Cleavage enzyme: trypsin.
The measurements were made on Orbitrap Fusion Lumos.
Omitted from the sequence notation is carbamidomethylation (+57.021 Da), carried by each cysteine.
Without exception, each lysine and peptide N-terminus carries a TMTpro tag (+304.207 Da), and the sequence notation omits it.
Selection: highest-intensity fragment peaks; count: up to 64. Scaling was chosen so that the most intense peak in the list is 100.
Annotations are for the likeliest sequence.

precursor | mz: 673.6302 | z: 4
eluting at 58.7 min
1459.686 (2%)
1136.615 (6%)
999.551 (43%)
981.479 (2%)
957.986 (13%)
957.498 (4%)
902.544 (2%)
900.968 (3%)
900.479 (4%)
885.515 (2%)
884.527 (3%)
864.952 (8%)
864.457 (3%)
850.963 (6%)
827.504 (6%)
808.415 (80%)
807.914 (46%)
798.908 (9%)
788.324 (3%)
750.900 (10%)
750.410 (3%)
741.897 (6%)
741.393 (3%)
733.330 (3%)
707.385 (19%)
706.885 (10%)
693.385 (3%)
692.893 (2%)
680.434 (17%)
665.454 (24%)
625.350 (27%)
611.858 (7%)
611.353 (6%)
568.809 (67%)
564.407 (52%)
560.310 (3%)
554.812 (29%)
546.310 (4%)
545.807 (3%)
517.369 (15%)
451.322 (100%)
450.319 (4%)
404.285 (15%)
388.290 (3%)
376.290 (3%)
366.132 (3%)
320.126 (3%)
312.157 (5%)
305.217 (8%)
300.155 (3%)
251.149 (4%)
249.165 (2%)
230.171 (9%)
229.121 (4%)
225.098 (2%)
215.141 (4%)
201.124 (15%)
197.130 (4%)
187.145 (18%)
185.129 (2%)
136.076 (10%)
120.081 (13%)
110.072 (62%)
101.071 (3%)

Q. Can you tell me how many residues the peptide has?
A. 18 residues in total.

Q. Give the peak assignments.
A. 451.32 (y1), 564.41 (y2), 665.45 (y3), 404.29 (b1), 517.37 (b2), 680.43 (b3), 827.50 (b4), 884.53 (b5), 999.55 (b6), 1136.62 (b7), 568.81 (b7²⁺), 625.35 (b8²⁺), 706.89 (b9²⁺), 750.41 (b10²⁺), 807.91 (b11²⁺), 864.46 (b12²⁺), 957.50 (b14²⁺), 741.39 (b10-H2O²⁺), 798.91 (b11-H2O²⁺), 376.29 (a1), 185.13 (internal LA), 187.15 (internal LT-CO), 197.13 (internal LT-H2O), 201.12 (internal DL-CO), 215.14 (internal LT), 229.12 (internal DL), 300.16 (internal DLA), 320.13 (internal FGD), 366.13 (internal YSD), 110.07 (immonium H), 120.08 (immonium F), 136.08 (immonium Y), 305.22 (cleaved tag), 808.42 (b11²⁺ M+1)

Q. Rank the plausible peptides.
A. {"VLYFGDHIYSDLADLTLK": "99%"}

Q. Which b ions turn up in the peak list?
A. b1, b2, b3, b4, b5, b6, b7, b8, b9, b10, b11, b12 and b14.

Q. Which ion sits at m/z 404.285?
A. It is b1 at m/z 404.285: the first residue (V), charge 1+.